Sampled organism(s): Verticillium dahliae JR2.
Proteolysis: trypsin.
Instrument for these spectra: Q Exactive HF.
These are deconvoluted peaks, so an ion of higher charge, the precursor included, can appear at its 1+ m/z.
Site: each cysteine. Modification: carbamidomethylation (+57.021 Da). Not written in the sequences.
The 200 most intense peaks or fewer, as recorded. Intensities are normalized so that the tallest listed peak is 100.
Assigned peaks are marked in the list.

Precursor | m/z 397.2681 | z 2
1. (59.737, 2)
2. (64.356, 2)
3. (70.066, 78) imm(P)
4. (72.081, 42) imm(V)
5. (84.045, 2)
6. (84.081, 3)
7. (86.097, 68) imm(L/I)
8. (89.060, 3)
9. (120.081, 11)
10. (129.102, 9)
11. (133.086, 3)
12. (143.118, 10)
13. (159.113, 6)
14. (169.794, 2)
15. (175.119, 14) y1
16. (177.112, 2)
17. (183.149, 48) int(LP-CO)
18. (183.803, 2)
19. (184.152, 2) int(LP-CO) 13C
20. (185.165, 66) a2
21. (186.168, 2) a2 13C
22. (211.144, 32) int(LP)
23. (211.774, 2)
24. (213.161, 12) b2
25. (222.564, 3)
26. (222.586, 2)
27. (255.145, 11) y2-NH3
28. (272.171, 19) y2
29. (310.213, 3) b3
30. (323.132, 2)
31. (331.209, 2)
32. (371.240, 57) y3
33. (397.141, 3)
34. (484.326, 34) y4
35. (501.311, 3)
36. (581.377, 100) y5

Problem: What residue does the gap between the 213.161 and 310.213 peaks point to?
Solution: Gap 97.052: proline (P), residue mass 97.053.

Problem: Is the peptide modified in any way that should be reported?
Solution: None.

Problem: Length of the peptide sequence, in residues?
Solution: Residues: 7.

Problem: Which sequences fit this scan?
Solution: {"VLPIVPR": "secure"}

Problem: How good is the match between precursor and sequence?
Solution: m/z calculated: 397.2684. Resulting error: -0.6 ppm.